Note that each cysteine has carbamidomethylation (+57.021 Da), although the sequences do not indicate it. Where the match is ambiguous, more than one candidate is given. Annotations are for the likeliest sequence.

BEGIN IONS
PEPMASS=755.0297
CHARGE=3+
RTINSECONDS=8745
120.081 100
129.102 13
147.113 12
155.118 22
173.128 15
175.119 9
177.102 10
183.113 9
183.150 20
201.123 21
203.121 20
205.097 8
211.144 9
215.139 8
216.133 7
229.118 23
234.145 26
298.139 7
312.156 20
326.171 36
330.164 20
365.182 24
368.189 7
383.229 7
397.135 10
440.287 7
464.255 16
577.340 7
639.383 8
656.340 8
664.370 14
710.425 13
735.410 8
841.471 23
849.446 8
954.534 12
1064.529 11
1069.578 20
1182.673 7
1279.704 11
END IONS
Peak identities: 120.081 -> immonium F; 129.102 -> y1-H2O; 147.113 -> y1; 177.102 -> internal-FG-CO; 201.123 -> a2; 205.097 -> internal-FG; 216.133 -> y2-H2O; 229.118 -> b2; 234.145 -> y2; 312.156 -> b3-H2O; 330.164 -> b3; 365.182 -> y3; 464.255 -> y4; 577.340 -> y5; 664.370 -> y6; 735.410 -> y7; 849.446 -> y8; 1064.529 -> y11
Sequence: LDTVMSNSFGFGGTNASLVMSK
Certainty: almost certain
Alternatives: none
Mods: none; Elemental formula: C97H155N25O33S2; Theoretical neutral mass: 2262.0661 Da; Intensity explained: 55%; Cleavages seen: 11 of 21; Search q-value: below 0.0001; Source protein: 3-oxoacyl-[acyl-carrier-protein] synthase 1 (fabB, B4EZG2); Position in protein: 379-400; Precursor neutral mass: 2262.067 Da; Order taken from the database: L1-D2, V4-F11, G12-T14
Probably mixed in: VMPLDIMATHLLR, charge 2, m/z 755.42; its peaks: 175.119 -> y1; 710.425 -> y6; 841.471 -> y7; 1069.578 -> y9; 1182.673 -> y10

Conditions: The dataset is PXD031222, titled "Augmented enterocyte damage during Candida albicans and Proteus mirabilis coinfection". Species listed for the study: Candida albicans and Proteus mirabilis HI4320. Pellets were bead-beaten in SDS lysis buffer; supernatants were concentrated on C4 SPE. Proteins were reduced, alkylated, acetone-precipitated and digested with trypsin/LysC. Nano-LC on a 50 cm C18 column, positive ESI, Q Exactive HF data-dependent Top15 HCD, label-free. Sample details: strain: HI4320; medium: KBM cell culture medium; treatment: none (unconditioned medium); time: 5 h. Protein cleavage by trypsin. Instrument = Q Exactive HF.